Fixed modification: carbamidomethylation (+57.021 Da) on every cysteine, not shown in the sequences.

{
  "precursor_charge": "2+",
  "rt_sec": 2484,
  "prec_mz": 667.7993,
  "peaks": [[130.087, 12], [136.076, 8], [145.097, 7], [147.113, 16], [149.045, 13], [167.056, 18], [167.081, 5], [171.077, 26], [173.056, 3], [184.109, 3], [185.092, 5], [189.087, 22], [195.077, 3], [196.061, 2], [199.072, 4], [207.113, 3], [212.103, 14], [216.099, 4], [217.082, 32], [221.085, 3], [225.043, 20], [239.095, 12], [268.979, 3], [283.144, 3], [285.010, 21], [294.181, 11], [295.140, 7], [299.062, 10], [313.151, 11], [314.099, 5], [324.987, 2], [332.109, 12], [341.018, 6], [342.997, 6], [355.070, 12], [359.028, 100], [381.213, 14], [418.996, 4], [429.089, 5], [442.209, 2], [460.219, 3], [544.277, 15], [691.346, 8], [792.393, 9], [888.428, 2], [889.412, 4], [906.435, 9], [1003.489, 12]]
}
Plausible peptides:
1. TDDPNTFYSFK | 99%
Modified residues: none; Elemental formula: C61H83N13O21; Calculated mass: 1333.5826 Da; Precursor error: +1.0 ppm; Bonds covered: 9 of 10; From protein: Thiol proteinase inhibitor (KNG1, A0A5F5PUE2); Residues: 64-74; Species: Equus caballus; Neutral mass: 1333.584 Da; Residues whose order the peaks leave open: T1-D2
Matched peaks: y1-17 at 130.087, imm Y at 136.076, y1 at 147.113, a2 at 189.087, b2-18 at 199.072, b2 at 217.082, y2 at 294.181, internal-PNT-18 at 295.140, internal-PNT at 313.151, b3-18 at 314.099, b3 at 332.109, y3 at 381.213, internal-PNTF at 460.219, y4 at 544.277, y5 at 691.346, y6 at 792.393, y7-18 at 888.428, y7-17 at 889.412, y7 at 906.435, y8 at 1003.489

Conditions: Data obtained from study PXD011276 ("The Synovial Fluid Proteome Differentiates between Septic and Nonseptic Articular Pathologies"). Species sampled: Equus caballus. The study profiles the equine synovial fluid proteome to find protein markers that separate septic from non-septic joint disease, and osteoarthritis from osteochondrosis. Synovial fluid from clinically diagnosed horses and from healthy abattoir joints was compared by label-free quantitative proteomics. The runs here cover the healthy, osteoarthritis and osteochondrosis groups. Proteolysis was carried out with trypsin. Source instrument: Q Exactive.